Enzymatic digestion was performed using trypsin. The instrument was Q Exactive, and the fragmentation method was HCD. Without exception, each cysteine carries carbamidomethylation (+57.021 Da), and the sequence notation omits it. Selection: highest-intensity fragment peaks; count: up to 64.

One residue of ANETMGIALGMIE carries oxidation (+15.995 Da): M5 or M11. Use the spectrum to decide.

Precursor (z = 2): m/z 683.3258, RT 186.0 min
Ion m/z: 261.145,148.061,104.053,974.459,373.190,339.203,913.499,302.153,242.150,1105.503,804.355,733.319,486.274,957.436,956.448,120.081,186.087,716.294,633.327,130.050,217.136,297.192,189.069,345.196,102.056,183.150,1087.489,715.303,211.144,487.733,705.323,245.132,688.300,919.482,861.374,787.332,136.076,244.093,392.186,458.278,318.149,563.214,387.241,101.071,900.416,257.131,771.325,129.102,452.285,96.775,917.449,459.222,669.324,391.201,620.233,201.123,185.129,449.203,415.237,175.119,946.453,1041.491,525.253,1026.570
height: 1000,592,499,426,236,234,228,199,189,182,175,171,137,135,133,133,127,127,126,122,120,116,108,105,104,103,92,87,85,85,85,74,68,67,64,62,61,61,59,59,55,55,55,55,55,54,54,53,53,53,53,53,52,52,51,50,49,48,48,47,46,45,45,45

M5 fits b7 at 733.319, b8 at 804.355 and b10 at 974.459; the alternative, M11, fails to. The peptide is ANETM(ox)GIALGMIE, with the modification on M5.

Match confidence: very high
Peak annotations:
m/z 261.145: y2
m/z 148.061: y1
m/z 104.053: immonium M
m/z 974.459: b10
m/z 373.190: int ALGM
m/z 302.153: int LGM
m/z 242.150: int GIA
m/z 1105.503: b11
m/z 804.355: b8
m/z 733.319: b7
m/z 957.436: b10-NH3
m/z 956.448: b10-H2O
m/z 186.087: b2
m/z 716.294: b7-NH3
m/z 633.327: y6
m/z 130.050: y1-H2O
m/z 217.136: int MI-CO
m/z 189.069: int GM
m/z 102.056: immonium E
m/z 1087.489: b11-H2O
m/z 715.303: b7-H2O
m/z 705.323: a7
m/z 245.132: int MI
m/z 787.332: b8-NH3
m/z 244.093: int NE
m/z 392.186: y3
m/z 318.149: int M(ox)GI
m/z 563.214: b5
m/z 900.416: b9-NH3
m/z 669.324: b7-CH4SO
m/z 620.233: b6
m/z 185.129: int IA
m/z 449.203: y4
m/z 415.237: int LGMI